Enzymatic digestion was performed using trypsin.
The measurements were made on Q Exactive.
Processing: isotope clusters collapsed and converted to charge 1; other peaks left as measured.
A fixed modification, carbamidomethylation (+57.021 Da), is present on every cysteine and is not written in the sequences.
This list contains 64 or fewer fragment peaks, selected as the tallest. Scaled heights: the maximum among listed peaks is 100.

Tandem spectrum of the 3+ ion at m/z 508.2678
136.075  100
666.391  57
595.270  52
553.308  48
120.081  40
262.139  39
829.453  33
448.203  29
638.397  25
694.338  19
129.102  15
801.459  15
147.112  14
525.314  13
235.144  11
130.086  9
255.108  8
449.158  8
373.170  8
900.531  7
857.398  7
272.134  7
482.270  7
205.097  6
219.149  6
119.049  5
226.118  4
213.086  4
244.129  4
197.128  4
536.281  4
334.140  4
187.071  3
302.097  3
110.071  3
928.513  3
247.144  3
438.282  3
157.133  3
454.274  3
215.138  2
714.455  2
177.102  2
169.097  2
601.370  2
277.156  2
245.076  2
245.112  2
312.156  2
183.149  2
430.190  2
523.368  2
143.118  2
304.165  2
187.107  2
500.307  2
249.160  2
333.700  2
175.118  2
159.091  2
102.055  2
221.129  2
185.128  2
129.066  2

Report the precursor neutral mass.
That works out to 1521.782 Da: (m/z − 1.00728) × 3.

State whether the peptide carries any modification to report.
No modification to report.

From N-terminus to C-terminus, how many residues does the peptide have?
Number of residues: 13.

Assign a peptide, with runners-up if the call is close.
{"DRPLALYVFGEDK": 0.99}

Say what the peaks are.
y1 (147.112), y2 (262.139), y4 (448.203), y5 (595.270), y6 (694.338), y7 (857.398), b2 (272.134), b4 (482.270), b5 (553.308), b5++ (277.156), b6 (666.391), b6++ (333.700), b7 (829.453), b8 (928.513), y1-H2O (129.102), y1-NH3 (130.086), y2-H2O (244.129), y2-NH3 (245.112), y3-H2O (373.170), y4-H2O (430.190), b2-NH3 (255.108), b5-NH3 (536.281), a4 (454.274), a5 (525.314), a6 (638.397), a7 (801.459), a8 (900.531), internal-LA-CO (157.133), internal-FG-CO (177.102), internal-LA (185.128), internal-GE (187.071), internal-FG (205.097), internal-VF-CO (219.149), internal-ED (245.076), internal-VF (247.144), internal-GED (302.097), internal-VFG (304.165), internal-FGE (334.140), internal-RPLA (438.282), imm(E) (102.055), imm(F) (120.081), imm(Y) (136.075)

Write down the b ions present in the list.
b2, b4, b5, b6, b7 and b8.

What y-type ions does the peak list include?
y1, y2, y4, y5, y6 and y7.

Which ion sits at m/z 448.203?
The annotation at m/z 448.203 is y4, which stands for the last 4 residues (GEDK), charge 1+.